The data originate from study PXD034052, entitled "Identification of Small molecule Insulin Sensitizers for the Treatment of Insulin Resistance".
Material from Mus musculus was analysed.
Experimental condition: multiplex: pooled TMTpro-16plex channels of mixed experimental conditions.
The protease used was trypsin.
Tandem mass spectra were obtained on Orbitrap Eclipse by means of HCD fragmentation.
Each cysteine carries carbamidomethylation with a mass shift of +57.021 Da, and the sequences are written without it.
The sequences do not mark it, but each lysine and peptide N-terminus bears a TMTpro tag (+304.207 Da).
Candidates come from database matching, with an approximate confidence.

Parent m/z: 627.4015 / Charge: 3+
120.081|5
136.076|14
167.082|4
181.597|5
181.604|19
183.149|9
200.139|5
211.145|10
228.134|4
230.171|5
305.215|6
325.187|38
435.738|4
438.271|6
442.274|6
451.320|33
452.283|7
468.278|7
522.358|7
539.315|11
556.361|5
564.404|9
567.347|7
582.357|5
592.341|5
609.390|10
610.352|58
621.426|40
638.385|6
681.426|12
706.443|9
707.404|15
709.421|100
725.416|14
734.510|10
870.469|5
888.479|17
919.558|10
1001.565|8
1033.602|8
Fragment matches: y1 +K at 451.320 | y2 +L at 564.404 | y3 +G at 621.426 | y4 +I at 734.510 | b1 +F at 452.283 | b2 +S at 539.315 | b3 +A at 610.352 | b4 +V at 709.421 | b6 +PL at 919.558 | b7 +N at 1033.602 | y11-NH3^2+ at 706.443 | b3-H2O at 592.341 | a3 at 582.357 | a4 at 681.426 | internal-PL-CO at 183.149 | internal-LN-CO at 200.139 | internal-PL at 211.145 | internal-LN at 228.134 | internal-PLN at 325.187 | internal-PLNL at 438.271 | imm F at 120.081 | intact tag at 305.215
Sequence: FSAVPLNLIGLK (99%)
Modifications: only the fixed ones; Theoretical neutral mass: 1879.1792 Da; Precursor mass error: +1.8 ppm; Matched intensity: 71%; Peptide ends: one end was not made by the enzyme; Order not shown by the fragments: P5-L6